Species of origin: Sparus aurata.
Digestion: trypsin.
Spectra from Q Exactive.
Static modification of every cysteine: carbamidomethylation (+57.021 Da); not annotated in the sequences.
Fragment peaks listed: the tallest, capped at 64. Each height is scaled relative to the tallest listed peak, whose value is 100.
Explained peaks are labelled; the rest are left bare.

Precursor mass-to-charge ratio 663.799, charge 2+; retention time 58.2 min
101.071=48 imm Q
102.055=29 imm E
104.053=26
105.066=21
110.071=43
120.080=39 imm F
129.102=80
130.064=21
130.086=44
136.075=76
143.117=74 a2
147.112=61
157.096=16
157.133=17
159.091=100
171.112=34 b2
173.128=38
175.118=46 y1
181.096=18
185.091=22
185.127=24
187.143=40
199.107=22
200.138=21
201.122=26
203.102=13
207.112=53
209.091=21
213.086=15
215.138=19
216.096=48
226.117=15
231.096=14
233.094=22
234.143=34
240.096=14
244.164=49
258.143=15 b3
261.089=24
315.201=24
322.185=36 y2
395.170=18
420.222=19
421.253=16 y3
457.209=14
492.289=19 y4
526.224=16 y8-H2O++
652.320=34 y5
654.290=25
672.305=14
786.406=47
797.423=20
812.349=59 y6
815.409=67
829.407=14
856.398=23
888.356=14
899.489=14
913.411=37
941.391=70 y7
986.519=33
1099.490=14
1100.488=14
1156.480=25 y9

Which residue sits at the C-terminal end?
Arginine (R)

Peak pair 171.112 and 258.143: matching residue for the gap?
The step is 87.031; serine (S) has residue mass 87.032 and matches it.

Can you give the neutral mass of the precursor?
1325.583 Da, obtained as 2 × (m/z − 1.00728).

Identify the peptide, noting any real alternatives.
#1 GLSQECCAVFR 99%

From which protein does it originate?
non-specific serine/threonine protein kinase (ARAF, A0A671UW21), residues 58 to 68.

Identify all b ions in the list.
b2 and b3.

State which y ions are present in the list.
y1, y2, y3, y4, y5, y6, y7 and y9.

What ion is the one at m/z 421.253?
For m/z 421.253, the assignment is y3: the last 3 residues (VFR), charge 1+.